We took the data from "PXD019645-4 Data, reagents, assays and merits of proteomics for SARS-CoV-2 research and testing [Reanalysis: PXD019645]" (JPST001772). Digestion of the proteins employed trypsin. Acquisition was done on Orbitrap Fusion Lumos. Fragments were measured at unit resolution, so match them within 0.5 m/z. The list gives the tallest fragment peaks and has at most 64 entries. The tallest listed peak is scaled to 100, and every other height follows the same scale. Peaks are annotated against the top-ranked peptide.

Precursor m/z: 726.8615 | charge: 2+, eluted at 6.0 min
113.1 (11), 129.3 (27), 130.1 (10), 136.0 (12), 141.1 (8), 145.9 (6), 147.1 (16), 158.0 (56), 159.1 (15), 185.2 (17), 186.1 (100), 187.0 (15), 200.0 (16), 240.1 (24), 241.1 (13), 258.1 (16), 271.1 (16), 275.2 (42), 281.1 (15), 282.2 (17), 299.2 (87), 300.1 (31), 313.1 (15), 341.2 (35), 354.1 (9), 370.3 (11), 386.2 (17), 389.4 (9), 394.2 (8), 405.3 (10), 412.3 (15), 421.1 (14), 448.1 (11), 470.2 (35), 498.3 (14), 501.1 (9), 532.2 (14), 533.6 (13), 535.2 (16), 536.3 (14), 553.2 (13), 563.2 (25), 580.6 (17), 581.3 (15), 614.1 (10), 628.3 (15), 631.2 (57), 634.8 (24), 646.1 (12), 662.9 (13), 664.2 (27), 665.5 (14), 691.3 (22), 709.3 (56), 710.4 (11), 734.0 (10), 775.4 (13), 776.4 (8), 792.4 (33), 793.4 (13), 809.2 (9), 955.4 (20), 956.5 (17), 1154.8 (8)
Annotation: Imm-Y at 136.0, y1 at 147.1, a2 at 158.0, b2 at 186.1, a3 at 271.1, y2 at 275.2, b3-H2O at 281.1, b3-NH3 at 282.2, b3 at 299.2, b4 at 370.3, y3-H2O at 386.2, a5 at 470.2, b5 at 498.3, y4 at 535.2, y5 at 664.2, y6-NH3 at 775.4, y6-NH3 13C at 776.4, y6 at 792.4, y6 13C at 793.4, y7 at 955.4
Putative peptide: NALAQYQEMEKK, secure
Modifications: none
Monoisotopic mass: 1451.7079 Da
Precursor mass error: +0.4 ppm
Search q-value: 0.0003
Stretches of unproven order: N1-A2, M9-E10